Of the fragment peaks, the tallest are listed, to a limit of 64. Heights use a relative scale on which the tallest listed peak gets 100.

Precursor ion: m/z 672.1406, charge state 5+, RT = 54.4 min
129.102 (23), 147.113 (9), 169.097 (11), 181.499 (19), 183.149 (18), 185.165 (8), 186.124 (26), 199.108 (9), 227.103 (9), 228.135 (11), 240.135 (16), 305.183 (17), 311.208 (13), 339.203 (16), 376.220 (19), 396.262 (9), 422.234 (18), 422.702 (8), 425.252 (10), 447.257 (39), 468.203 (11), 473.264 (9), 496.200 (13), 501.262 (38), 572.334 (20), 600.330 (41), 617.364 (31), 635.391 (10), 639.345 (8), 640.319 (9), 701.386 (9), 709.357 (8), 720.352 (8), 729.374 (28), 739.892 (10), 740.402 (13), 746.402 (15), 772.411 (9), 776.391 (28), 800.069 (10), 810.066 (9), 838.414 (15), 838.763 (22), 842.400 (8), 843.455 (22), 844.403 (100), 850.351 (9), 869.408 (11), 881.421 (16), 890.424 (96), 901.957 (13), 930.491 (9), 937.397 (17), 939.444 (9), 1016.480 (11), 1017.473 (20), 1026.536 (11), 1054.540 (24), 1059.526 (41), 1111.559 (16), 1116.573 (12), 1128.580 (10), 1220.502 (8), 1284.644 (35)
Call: VRGGMVEDPIGKPAAVPTC(+57.02)HPQESPEGIAAGTK
Est. probability: 0.99
Other possibilities: nothing close
Chemical formula: C143H234N42O47S2; Error: +0.4 ppm; Bond coverage: 18 of 32
Fragment matches: y1-H2O 129.102; y1 147.113; int PA 169.097; int GK 186.124; int PT 199.108; int PE 227.103; int PAA 240.135; y3 305.183; int PAAV 339.203; y4 376.220; int PIGK 396.262; y9++ 422.234; b8++ 422.702; y5 447.257; a5 473.264; int PTC(+57.02)H 496.200; b5 501.262; a6 572.334; b6 600.330; y7 617.364; b7 729.374; b15++ 739.892; y8 746.402; y9 843.455; b8 844.403; y17-H2O++ 881.421; y17++ 890.424; y10 930.491; a10 1026.536; b10 1054.540; y11 1059.526; b11 1111.559; y13 1284.644

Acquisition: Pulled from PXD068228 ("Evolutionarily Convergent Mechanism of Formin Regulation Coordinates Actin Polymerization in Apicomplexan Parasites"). Source organism: Toxoplasma gondii ME49. Experimental condition: strain: ME49; extract: in-gel tryptic digest. enzyme=trypsin. Spectra were acquired on Orbitrap Eclipse.